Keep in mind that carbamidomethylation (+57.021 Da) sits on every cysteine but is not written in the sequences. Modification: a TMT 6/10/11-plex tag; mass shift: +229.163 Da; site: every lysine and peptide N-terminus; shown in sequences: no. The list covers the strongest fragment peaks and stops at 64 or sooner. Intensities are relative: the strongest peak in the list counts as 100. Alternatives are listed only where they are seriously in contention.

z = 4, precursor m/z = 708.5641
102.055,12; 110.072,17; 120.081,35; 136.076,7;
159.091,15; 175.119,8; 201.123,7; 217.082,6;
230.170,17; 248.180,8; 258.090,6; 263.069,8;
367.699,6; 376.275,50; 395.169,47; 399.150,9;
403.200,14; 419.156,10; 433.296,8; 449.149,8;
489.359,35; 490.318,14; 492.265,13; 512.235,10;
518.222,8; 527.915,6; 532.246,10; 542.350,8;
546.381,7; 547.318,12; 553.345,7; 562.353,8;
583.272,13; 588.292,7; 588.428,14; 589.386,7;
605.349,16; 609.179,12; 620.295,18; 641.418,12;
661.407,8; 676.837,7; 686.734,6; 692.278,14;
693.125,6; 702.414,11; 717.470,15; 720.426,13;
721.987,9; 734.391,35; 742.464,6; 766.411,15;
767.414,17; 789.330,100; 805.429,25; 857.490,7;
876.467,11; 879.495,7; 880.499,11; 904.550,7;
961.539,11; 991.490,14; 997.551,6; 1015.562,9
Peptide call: FDIEAADTTQCWM[Oxidation]DIPCEGGNR - near certain, 99%
Matched intensity: 45%
Labelled peaks:
102.055,12 imm. E; 110.072,17 unknown; 120.081,35 imm. F; 136.076,7 unknown;
159.091,15 imm. W; 175.119,8 y(1); 201.123,7 unknown; 217.082,6 unknown;
230.170,17 whole tag; 248.180,8 unknown; 258.090,6 unknown; 263.069,8 unknown;
367.699,6 unknown; 376.275,50 unknown; 395.169,47 y(7)++; 399.150,9 unknown;
403.200,14 y(4); 419.156,10 unknown; 433.296,8 unknown; 449.149,8 internal WM[Oxidation]D;
489.359,35 unknown; 490.318,14 unknown; 492.265,13 b(2); 512.235,10 unknown;
518.222,8 unknown; 527.915,6 unknown; 532.246,10 y(5); 542.350,8 unknown;
546.381,7 unknown; 547.318,12 unknown; 553.345,7 unknown; 562.353,8 unknown;
583.272,13 unknown; 588.292,7 unknown; 588.428,14 unknown; 589.386,7 unknown;
605.349,16 b(3); 609.179,12 internal CWM[Oxidation]D; 620.295,18 unknown; 641.418,12 unknown;
661.407,8 unknown; 676.837,7 unknown; 686.734,6 unknown; 692.278,14 y(6);
693.125,6 unknown; 702.414,11 unknown; 717.470,15 unknown; 720.426,13 unknown;
721.987,9 unknown; 734.391,35 b(4); 742.464,6 unknown; 766.411,15 unknown;
767.414,17 unknown; 789.330,100 y(7); 805.429,25 b(5); 857.490,7 unknown;
876.467,11 b(6); 879.495,7 unknown; 880.499,11 unknown; 904.550,7 unknown;
961.539,11 unknown; 991.490,14 b(7); 997.551,6 unknown; 1015.562,9 unknown

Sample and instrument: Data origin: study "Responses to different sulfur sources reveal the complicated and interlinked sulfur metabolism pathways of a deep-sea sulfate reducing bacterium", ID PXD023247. The sample comes from Oceanidesulfovibrio marinus. Sample conditions: run type: fraction series; strain: CS1; material: cells. Proteins were digested with trypsin. Note that the data were acquired on Q Exactive Plus with HCD fragmentation.